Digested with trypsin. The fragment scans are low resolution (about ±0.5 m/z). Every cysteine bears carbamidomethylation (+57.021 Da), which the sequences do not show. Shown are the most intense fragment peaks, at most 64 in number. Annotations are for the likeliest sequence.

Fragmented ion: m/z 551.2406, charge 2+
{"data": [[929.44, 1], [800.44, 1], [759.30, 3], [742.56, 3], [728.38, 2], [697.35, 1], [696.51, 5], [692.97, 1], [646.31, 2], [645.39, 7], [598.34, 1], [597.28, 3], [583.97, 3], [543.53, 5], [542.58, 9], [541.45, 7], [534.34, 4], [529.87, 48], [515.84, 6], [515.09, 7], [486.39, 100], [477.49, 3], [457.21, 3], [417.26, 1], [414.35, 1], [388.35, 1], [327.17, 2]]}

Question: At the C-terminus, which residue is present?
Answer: R = arginine.

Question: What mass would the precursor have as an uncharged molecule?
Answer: Take the m/z, subtract 1.00728, multiply what remains by 2, and you get 1100.467 Da.

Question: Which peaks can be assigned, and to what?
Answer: y3 +NQR = 417.26, y5 +PM = 645.39, y6 +N = 759.30, y8(2+) +PD = 486.39, b4 = 457.21, y6-NH3 = 742.56, prec-H2O(2+) = 542.58, y5 iso1 = 646.31

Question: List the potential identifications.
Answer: [Carbamyl]-SPDNPMNQR (prob. 90%)

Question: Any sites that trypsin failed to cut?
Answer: The peptide contains none.